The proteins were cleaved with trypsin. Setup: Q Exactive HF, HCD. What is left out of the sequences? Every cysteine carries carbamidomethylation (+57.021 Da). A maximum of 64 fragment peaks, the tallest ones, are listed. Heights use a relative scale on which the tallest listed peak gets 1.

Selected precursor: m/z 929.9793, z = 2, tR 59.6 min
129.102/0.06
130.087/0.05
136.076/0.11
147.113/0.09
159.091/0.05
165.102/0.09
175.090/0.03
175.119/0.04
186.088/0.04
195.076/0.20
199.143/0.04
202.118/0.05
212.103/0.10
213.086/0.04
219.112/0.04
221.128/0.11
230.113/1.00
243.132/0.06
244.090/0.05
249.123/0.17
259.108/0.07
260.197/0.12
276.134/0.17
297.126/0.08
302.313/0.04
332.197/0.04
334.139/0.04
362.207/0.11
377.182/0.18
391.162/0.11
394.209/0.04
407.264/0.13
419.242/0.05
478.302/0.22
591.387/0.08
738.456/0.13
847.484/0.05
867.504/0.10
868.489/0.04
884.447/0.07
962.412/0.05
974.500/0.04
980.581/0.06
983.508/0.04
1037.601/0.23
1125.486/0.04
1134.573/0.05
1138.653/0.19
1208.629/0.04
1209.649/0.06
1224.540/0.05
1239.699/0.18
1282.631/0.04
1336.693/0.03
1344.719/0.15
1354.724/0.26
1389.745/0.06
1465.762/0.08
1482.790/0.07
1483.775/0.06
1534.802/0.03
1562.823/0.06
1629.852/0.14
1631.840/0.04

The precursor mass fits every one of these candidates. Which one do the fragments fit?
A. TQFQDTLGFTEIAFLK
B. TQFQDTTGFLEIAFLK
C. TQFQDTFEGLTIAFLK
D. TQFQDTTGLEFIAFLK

D

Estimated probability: 99%
Explained peaks: y1-H2O 129.102, y1-NH3 130.087, y1 147.113, a2 202.118, b2-H2O 212.103, b2-NH3 213.086, internal AF 219.112, b2 230.113, internal LE 243.132, y2 260.197, internal QF 276.134, internal FIA 332.197, b3 377.182, internal FQD 391.162, y3 407.264, y4 478.302, y5 591.387, y6 738.456, y7 867.504, y8 980.581, y9 1037.601, y10 1138.653, y11 1239.699, y12 1354.724, y13-NH3 1465.762, y13 1482.790, y14 1629.852